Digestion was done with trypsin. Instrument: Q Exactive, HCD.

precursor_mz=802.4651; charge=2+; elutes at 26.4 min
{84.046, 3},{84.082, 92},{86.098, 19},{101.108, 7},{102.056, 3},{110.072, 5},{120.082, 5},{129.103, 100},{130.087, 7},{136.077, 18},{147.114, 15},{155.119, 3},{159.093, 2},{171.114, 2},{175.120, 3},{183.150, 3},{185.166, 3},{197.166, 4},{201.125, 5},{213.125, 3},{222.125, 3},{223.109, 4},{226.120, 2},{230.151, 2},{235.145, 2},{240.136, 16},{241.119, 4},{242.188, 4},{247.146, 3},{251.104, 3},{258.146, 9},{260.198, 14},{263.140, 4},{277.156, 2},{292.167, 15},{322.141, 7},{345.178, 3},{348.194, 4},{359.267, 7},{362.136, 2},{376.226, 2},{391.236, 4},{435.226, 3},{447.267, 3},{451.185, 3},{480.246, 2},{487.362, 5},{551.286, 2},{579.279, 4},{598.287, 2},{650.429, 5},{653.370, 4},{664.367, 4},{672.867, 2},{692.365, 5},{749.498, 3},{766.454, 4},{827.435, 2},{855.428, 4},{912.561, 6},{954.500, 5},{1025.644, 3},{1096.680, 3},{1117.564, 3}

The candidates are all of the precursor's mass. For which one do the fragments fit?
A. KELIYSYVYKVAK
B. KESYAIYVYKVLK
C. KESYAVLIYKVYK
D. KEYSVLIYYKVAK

B, i.e. KESYAIYVYKVLK. Tally of matched b and y ions: 2 for A, 17 for B, 6 for C and 3 for D.

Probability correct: 0.99
Peak annotations: 84.046: immonium E-H2O | 84.082: immonium K-NH3 | 86.098: immonium L/I | 101.108: a1 | 102.056: immonium E | 129.103: y1-H2O | 130.087: y1-NH3 | 136.077: immonium Y | 147.114: y1 | 230.151: a2 | 240.136: b2-H2O | 241.119: b2-NH3 | 242.188: y2-H2O | 258.146: b2 | 260.198: y2 | 322.141: internal SYA | 345.178: b3 | 348.194: internal YAI | 359.267: y3 | 376.226: internal IYV | 391.236: internal VYK | 435.226: internal SYAI | 451.185: internal ESYA | 487.362: y4 | 551.286: a5 | 579.279: b5 | 650.429: y5 | 664.367: a6 | 672.867: b11 2+ | 692.365: b6 | 749.498: y6 | 827.435: a7 | 855.428: b7 | 912.561: y7 | 954.500: b8 | 1025.644: y8 | 1096.680: y9 | 1117.564: b9